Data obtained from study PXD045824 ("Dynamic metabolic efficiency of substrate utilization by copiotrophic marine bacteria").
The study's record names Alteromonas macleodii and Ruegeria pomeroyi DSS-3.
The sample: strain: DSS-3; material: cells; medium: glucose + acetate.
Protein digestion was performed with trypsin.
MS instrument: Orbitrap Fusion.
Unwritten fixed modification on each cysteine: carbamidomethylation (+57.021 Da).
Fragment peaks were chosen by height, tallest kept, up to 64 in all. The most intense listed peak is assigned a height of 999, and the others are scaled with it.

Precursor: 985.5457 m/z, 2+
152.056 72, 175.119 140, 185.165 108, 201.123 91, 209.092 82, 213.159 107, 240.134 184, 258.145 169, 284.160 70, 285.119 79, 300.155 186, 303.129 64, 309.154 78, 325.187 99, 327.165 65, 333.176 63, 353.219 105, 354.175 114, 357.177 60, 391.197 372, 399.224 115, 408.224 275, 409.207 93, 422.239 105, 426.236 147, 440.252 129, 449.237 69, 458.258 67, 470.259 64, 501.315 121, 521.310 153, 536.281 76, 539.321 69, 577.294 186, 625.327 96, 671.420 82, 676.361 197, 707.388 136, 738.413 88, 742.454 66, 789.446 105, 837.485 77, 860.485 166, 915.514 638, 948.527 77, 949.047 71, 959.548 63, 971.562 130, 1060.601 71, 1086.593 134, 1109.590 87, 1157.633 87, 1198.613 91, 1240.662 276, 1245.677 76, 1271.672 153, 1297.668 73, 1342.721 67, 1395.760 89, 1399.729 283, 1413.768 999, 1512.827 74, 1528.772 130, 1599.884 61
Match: GVTLSVPAGQTVAIVGATGSGK 0.99
Modifications: none
Molecular formula: C85H148N24O29
Calculated monoisotopic mass: 1969.0844 Da
Mass error: -3.8 ppm
Matched intensity: 39%
Source protein: ABC transporter, ATP-binding/permease protein (SPO2335, Q5LQZ7)
Annotation:
b3-H2O 240.134
b3 258.145
int. SVP 284.160
int. TGSG 303.129
int. VPAG 325.187
b4-H2O 353.219
int. PAGQ 354.175
b5-H2O 440.252
y5 449.237
b5 458.258
b6-H2O 539.321
y7 577.294
y8 676.361
y16(2+) 707.388
y9 789.446
y10 860.485
y21-NH3(2+) 948.527
y11 959.548
y12 1060.601
y14 1245.677
y16-H2O 1395.760
y16 1413.768
y17 1512.827
y18 1599.884